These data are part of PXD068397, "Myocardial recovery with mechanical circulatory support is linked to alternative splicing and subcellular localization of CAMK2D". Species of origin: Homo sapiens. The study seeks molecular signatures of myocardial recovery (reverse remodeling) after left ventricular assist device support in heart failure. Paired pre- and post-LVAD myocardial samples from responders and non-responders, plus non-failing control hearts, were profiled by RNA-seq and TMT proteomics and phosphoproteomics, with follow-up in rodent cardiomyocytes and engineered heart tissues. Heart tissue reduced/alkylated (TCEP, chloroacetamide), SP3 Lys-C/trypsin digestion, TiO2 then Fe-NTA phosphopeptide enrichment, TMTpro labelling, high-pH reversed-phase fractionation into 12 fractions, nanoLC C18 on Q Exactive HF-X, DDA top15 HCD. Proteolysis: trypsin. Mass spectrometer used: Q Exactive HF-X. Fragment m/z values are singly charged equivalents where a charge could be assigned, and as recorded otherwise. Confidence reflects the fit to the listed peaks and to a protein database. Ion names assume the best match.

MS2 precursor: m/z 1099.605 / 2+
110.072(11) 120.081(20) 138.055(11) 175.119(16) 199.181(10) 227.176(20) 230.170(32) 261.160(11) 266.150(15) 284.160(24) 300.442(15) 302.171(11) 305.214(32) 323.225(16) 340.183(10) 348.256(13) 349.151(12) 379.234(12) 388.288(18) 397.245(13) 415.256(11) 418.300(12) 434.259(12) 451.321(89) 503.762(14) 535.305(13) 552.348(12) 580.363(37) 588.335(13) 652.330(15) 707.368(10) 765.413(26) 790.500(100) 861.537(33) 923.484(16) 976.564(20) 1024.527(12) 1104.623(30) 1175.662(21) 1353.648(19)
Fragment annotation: y1 = 451.321 | y2 = 580.363 | y4 = 790.500 | y5 = 861.537 | y6 = 976.564 | y8 = 1104.623 | y9 = 1175.662 | y9 2+ = 588.335 | b2 = 227.176 | b4 = 415.256 | b4-H2O = 397.245 | a2 = 199.181 | int LF = 261.160 | int LST-H2O = 284.160 | int LST = 302.171 | int ANY = 349.151 | immonium F = 120.081 | intact tag = 305.214
First choice: LLSTLFANYAGADAPIEK[TMTpro] [99%]
Modified residues: a TMTpro tag on K18
Calculated monoisotopic mass: 2197.1955 Da
Explained intensity: 61%
Bond coverage: 9 of 17
Protein: Myosin-7 (MYH7, P12883)
Neutral mass: 2197.195 Da
Residues whose order the peaks leave open: S3-T4, L5-Y9, G11-A12, P15-I16